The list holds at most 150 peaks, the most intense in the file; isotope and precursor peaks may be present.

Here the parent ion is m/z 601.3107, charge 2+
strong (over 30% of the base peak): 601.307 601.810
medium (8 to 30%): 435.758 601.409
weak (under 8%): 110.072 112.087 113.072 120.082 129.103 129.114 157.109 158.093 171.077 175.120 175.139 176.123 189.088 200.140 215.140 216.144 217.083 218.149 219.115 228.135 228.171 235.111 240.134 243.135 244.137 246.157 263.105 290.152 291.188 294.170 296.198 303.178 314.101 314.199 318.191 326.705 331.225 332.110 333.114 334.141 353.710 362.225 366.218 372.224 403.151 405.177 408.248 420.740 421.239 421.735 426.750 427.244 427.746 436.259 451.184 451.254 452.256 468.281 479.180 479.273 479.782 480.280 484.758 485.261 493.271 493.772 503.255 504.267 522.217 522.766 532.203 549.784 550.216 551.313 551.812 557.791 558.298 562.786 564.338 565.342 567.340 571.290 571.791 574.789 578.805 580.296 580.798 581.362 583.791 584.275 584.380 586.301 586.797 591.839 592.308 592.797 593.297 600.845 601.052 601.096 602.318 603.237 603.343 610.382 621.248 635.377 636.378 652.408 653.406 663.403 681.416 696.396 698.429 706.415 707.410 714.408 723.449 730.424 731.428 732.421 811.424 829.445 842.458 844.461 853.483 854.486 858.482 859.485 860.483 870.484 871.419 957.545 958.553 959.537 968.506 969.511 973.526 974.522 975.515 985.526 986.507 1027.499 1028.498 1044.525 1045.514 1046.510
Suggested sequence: SEDFAALHRR, probability 0.99
Formula: C51H80N18O16; Mass error: +5.7 ppm; Explained intensity: 75%; Backbone bonds with an ion: 9 of 9; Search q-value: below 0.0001; Stretches of unproven order: none
Fragment annotation: 601.307 = prec^2; 601.810 = prec^2 isotope; 435.758 = y7^2; 592.797 = prec-NH3^2; 175.120 = y1; 436.259 = y7^2 isotope; 493.271 = y8^2; 332.110 = b3; 593.297 = prec-NH3^2 isotope; 592.308 = prec-H2O^2; 706.415 = y6-NH3; 1027.499 = b9; 635.377 = y5-NH3; 217.083 = b2; 493.772 = y8^2 isotope; 564.338 = y4-NH3; 968.506 = y8-NH3; 189.088 = a2; 484.758 = y8-NH3^2; 451.254 = y3-NH3; 1028.498 = b9 isotope; 427.244 = y7-NH3^2; 112.087 = immonium R-NH3; 853.483 = y7-NH3; 652.408 = y5; 468.281 = y3; 723.449 = y6; 581.362 = y4; 985.526 = y8; 636.378 = y5-NH3 isotope; 621.248 = b6; 326.705 = y5^2; 479.180 = b4; 451.184 = a4; 557.791 = y9^2; 550.216 = b5; 485.261 = y8-NH3^2 isotope; 362.225 = y6^2; 120.082 = immonium F; 969.511 = y8-NH3 isotope; 314.199 = y2-NH3; 157.109 = y1-H2O; 427.746 = y7-NH3^2 isotope; 331.225 = y2; 532.203 = b5-H2O; 333.114 = b3 isotope; 334.141 = int. DFA; 110.072 = immonium H; 603.237 = b6-H2O; 854.486 = y7-NH3 isotope; 263.105 = int. DF; 353.710 = y6-NH3^2; 318.191 = y5-NH3^2; 565.342 = y4-NH3 isotope; 653.406 = y5 isotope; 314.101 = b3-H2O; 158.093 = y1-NH3; 452.256 = y3-NH3 isotope; 176.123 = y1 isotope; 219.115 = int. FA; 290.152 = int. FAA; 405.177 = int. DFAA; 129.114 = immonium R; 558.298 = y9^2 isotope; 294.170 = int. HR

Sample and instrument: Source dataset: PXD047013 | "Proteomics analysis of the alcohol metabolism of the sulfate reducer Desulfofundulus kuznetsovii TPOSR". Sample origin: Desulfofundulus sp. TPOSR. Sample conditions: strain: TPOSR (DSM 110707); genome: GCF_011393055.1; material: cells; treatment: lactate (20 mM) as electron donor; time: mid-exponential phase. The peptides result from digestion with trypsin. Mass spectrometer: Orbitrap Exploris 480. Fragmentation method: HCD.